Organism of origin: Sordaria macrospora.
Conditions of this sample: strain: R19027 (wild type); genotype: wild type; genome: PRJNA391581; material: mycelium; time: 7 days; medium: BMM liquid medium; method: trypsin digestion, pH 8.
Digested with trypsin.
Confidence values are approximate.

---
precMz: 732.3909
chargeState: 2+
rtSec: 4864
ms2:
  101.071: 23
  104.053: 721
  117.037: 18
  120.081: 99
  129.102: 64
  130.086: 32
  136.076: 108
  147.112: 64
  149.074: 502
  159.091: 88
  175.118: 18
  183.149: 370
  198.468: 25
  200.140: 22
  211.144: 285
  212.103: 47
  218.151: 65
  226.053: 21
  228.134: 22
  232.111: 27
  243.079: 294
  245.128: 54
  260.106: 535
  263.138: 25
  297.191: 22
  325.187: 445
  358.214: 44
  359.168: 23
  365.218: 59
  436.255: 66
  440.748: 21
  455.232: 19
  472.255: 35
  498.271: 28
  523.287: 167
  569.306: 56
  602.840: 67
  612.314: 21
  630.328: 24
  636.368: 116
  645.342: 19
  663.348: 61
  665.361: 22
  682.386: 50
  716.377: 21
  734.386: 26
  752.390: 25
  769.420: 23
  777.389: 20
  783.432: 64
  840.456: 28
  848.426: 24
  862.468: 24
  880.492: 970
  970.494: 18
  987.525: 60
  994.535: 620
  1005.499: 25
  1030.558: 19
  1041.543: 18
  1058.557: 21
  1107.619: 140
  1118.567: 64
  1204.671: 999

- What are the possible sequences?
  * MQPLNPFLSAFAK - 0.99

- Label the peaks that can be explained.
  imm(Q)	101.071
imm(M)	104.053
imm(F)	120.081
y1-H2O	129.102
y1-NH3	130.086
y1	147.112
internal PL-CO	183.149
y2-H2O	200.140
internal PL	211.144
internal NP	212.103
y2	218.151
internal LN	228.134
a2	232.111
b2-NH3	243.079
internal PF	245.128
b2	260.106
internal PLN	325.187
internal PFL	358.214
internal NPF	359.168
y3	365.218
y4	436.255
y8^2	440.748
internal LNPF	472.255
y5	523.287
internal PLNPF	569.306
y11^2	602.840
y6	636.368
internal PFLSAF	663.348
y7	783.432
y8	880.492
y9	994.535
y10	1107.619
y11	1204.671

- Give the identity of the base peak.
  The signal at m/z 1204.671 is annotated y11: the last 11 residues (PLNPFLSAFAK), charge 1+.

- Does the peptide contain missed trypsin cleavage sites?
  No, none.